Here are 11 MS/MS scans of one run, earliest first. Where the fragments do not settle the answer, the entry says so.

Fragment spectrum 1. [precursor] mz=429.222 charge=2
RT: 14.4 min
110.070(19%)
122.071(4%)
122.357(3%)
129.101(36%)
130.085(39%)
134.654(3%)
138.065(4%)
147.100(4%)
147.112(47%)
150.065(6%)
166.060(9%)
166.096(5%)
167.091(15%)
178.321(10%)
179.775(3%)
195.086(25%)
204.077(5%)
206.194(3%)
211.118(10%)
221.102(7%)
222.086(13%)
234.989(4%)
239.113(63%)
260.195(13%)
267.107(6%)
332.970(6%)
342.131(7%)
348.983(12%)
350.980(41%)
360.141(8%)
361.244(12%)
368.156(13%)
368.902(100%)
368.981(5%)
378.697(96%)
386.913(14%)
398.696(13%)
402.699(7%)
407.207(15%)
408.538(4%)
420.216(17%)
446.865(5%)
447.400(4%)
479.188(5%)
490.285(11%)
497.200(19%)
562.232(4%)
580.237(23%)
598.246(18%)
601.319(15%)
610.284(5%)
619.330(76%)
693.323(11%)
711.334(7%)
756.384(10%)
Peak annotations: -
Assignment: unassigned

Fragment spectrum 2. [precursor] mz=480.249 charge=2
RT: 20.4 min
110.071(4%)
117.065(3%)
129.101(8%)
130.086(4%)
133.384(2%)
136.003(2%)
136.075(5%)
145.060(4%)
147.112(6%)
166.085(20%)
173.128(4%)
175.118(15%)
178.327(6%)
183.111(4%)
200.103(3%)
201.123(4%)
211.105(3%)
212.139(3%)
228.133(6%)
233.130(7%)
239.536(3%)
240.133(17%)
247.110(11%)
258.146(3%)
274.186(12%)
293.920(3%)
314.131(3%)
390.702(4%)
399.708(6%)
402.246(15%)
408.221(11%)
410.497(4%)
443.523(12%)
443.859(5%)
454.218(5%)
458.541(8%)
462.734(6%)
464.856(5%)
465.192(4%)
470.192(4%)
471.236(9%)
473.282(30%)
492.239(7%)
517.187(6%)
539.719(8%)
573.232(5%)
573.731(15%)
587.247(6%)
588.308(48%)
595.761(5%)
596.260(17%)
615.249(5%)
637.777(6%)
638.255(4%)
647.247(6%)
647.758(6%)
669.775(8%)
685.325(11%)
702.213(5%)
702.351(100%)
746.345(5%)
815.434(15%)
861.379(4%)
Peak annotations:
117.065: a2
145.060: b2
173.128: int. SL-CO
175.118: y1
183.111: int. SL-H2O
200.103: int. AQ
201.123: int. SL
228.133: int. LN
240.133: b3-H2O
258.146: b3
274.186: y2
399.708: y7-NH3++
402.246: y3
408.221: y7++
470.192: b5-NH3
473.282: y4
588.308: y5
685.325: y6-NH3
702.351: y6
815.434: y7
Assignment: GSLNDAQVR
Match probability: 98%
Molecular formula: C38H66N14O15 | Bonds covered: 7 of 8

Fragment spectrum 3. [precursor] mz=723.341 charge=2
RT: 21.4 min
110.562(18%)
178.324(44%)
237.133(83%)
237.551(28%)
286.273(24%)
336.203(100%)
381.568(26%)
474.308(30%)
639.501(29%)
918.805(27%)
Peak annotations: -
Assignment: unassigned

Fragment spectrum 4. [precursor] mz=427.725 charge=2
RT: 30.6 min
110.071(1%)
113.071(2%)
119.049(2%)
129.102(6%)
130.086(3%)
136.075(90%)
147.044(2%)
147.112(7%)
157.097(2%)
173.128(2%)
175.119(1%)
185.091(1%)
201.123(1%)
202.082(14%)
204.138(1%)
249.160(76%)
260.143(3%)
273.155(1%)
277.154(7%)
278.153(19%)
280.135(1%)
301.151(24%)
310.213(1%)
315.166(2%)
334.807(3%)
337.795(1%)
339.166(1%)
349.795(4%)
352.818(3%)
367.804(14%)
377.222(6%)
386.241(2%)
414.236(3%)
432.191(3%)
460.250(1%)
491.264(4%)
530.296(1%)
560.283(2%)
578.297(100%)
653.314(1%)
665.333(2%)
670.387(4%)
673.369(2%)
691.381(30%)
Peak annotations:
129.102: y1-H2O
130.086: y1-NH3
136.075: immonium Y
147.112: y1
173.128: int. IS-CO
201.123: int. IS
202.082: int. SN
249.160: a2
260.143: y2-H2O
277.154: b2
278.153: y2
301.151: int. SNV
315.166: int. ISN
377.222: y3
414.236: int. ISNV
432.191: int. SNVM
491.264: y4
578.297: y5
673.369: y6-H2O
691.381: y6
Assignment: YISNVMK
Match probability: 98%
Molecular formula: C38H63N9O11S | Bonds covered: 6 of 6

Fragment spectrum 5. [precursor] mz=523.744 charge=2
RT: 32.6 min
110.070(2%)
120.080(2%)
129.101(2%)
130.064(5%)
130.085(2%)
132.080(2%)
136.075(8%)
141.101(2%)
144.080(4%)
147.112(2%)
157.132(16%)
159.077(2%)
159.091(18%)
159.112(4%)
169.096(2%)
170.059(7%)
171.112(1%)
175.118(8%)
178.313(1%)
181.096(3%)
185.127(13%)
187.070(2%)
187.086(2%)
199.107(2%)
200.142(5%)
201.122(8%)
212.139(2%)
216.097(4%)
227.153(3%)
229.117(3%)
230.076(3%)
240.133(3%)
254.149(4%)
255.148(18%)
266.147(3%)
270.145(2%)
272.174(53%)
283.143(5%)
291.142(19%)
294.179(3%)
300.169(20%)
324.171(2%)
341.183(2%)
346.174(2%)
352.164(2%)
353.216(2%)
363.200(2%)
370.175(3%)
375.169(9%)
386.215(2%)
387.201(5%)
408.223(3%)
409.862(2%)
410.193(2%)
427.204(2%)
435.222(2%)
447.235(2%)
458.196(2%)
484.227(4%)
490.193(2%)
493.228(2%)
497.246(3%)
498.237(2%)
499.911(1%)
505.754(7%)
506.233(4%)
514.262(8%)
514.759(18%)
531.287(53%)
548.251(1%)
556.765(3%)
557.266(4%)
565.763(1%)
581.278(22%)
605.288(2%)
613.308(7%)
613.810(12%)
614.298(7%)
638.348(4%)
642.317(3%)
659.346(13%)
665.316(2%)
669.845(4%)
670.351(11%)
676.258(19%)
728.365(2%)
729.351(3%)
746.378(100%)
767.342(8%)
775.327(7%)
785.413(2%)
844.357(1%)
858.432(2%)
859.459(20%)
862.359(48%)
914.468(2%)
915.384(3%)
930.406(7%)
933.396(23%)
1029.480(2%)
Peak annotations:
129.101: y1-H2O
130.085: y1-NH3
147.112: y1
157.132: a2
185.127: b2
254.149: b3-H2O
353.216: b4-H2O
375.169: y2
458.196: y8-H2O++
490.193: y3
676.258: y5
775.327: y6
862.359: y7
915.384: y8-H2O
933.396: y8
Assignment: IASVGEDC[+125.0477]K
Match probability: 98%
Molecular formula: C43H71N11O17S | Bonds covered: 7 of 8

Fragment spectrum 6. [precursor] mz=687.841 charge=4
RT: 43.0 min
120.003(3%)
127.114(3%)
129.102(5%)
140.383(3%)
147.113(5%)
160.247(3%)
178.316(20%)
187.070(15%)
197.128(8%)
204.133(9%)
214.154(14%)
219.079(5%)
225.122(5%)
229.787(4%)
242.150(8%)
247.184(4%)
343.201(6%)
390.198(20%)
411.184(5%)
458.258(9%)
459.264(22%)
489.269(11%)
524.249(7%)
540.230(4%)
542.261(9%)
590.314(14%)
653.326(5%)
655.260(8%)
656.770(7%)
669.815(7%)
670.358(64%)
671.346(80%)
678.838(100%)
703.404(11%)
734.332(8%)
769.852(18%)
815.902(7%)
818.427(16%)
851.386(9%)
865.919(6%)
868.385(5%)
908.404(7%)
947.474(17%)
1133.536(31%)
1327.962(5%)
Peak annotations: -
Assignment: unknown

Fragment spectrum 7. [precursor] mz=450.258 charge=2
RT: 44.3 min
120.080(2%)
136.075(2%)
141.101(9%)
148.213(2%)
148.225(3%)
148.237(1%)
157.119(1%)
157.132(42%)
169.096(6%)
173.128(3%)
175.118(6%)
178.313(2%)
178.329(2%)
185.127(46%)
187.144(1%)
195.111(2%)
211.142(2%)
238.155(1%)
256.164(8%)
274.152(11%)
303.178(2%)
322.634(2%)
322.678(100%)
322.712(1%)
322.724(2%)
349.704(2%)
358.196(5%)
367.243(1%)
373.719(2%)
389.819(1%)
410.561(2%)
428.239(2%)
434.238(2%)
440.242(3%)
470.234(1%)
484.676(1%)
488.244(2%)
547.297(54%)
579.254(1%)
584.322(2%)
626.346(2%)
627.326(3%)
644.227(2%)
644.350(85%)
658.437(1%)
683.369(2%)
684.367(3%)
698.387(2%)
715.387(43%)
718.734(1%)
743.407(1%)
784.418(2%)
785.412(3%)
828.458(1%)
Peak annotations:
120.080: immonium F
141.101: int. AP-CO
157.132: a2
169.096: int. AP
175.118: y1
185.127: b2
195.111: int. PP
238.155: b3-H2O
256.164: b3
274.152: y4++
303.178: y2
322.678: y5++
358.196: y6++
547.297: y4
627.326: y5-NH3
644.350: y5
715.387: y6
Assignment: ALAPPFQR
Match probability: 90%
Molecular formula: C42H66N12O10 | Bonds covered: 5 of 7

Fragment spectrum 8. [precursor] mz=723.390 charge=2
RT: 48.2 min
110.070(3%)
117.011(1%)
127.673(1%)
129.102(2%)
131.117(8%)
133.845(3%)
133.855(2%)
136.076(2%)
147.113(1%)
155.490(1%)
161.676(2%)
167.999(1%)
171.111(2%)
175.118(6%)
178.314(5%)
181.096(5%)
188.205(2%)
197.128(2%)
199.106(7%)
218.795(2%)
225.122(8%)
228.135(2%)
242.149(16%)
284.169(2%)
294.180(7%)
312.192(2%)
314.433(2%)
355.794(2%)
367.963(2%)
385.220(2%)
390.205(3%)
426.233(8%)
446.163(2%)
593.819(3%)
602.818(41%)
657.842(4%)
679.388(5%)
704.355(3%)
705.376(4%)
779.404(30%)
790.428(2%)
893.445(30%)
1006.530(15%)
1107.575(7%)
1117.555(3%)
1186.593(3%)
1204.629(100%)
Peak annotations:
136.076: immonium Y
171.111: int. PT-CO
175.118: y1
181.096: int. PT-H2O
199.106: int. PT
225.122: b2-NH3
228.135: int. IN
242.149: b2
294.180: int. PTI-H2O
312.192: int. PTI
390.205: y7++
426.233: int. PTIN
602.818: y11++
657.842: y12-H2O++
779.404: y7
893.445: y8
1006.530: y9
1107.575: y10
1204.629: y11
Assignment: IQPTINPTTYAAR
Match probability: 98%
Molecular formula: C64H104N18O20 | Bonds covered: 6 of 12

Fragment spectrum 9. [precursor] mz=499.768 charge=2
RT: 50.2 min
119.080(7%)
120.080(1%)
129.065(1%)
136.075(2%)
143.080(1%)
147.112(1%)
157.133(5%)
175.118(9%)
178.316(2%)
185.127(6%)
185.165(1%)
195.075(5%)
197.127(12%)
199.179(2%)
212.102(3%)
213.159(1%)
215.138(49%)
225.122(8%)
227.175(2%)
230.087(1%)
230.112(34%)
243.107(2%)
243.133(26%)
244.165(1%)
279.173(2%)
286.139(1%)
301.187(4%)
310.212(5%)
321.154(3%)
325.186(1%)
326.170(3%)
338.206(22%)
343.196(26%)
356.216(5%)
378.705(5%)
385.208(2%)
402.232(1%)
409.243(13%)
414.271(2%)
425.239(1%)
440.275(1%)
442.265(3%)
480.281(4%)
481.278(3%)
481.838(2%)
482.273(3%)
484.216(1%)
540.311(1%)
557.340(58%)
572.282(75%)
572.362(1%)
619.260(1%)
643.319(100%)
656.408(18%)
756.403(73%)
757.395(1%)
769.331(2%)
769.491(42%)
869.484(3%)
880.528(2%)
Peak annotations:
136.075: immonium Y
143.080: int. AA
157.133: int. LA-CO
175.118: y1
185.127: int. LA
199.179: int. LL-CO
215.138: a2
225.122: b2-H2O
227.175: int. LL
243.133: b2
321.154: y2-NH3
338.206: b3-H2O
356.216: b3
378.705: y6++
409.243: b4-H2O
480.281: b5-H2O
484.216: y3-NH3
572.282: y4
643.319: y5
756.403: y6
869.484: y7
Assignment: ELLAAYYR
Match probability: 90%
Molecular formula: C47H71N11O13 | Bonds covered: 5 of 7

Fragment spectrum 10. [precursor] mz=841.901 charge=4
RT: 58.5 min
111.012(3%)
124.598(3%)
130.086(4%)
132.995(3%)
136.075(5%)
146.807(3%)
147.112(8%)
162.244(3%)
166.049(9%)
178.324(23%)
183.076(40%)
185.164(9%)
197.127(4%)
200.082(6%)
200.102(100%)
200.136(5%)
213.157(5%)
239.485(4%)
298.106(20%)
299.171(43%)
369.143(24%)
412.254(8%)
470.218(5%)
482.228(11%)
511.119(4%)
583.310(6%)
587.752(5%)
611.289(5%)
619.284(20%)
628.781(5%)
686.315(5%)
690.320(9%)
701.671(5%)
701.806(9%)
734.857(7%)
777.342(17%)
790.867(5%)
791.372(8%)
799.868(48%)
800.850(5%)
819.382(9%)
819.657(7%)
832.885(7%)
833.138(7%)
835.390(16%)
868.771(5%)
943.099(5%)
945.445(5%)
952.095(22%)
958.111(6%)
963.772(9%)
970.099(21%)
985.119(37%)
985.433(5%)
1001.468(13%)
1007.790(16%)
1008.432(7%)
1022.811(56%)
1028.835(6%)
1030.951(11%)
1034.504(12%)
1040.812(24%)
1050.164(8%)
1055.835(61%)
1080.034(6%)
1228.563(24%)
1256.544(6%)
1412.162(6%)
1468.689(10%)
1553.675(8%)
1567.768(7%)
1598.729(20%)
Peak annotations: -
Assignment: unknown

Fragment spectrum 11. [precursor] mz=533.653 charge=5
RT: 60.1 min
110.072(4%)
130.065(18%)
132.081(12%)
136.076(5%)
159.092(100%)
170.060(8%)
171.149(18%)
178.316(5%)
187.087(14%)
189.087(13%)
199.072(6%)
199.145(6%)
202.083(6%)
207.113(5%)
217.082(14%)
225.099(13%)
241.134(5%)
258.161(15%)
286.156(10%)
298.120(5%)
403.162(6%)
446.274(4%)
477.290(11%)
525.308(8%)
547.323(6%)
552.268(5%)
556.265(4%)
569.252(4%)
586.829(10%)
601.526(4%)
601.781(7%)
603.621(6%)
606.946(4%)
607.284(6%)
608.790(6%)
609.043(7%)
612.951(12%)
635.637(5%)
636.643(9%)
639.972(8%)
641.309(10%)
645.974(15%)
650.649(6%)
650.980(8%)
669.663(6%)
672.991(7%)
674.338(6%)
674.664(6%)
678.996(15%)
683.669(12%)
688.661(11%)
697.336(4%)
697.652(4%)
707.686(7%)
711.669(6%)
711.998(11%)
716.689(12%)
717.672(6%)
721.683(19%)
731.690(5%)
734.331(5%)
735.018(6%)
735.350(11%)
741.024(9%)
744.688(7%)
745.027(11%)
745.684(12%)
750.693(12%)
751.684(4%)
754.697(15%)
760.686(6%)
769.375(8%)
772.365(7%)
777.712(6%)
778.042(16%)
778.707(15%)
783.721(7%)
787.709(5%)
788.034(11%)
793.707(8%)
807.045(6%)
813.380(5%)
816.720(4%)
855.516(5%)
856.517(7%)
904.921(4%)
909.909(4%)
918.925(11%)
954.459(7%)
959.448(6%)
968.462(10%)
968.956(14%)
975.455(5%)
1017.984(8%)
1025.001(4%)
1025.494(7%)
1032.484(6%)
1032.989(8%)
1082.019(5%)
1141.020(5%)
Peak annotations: -
Assignment: unidentified

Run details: Species in the dataset: Yarrowia lipolytica and Rhodotorula toruloides. Conditions of this sample: strain: IFO0880; material: cells; method: label-free data-dependent acquisition, Orbitrap Fusion Lumos. Proteolytic enzyme: trypsin. Fragmented using HCD.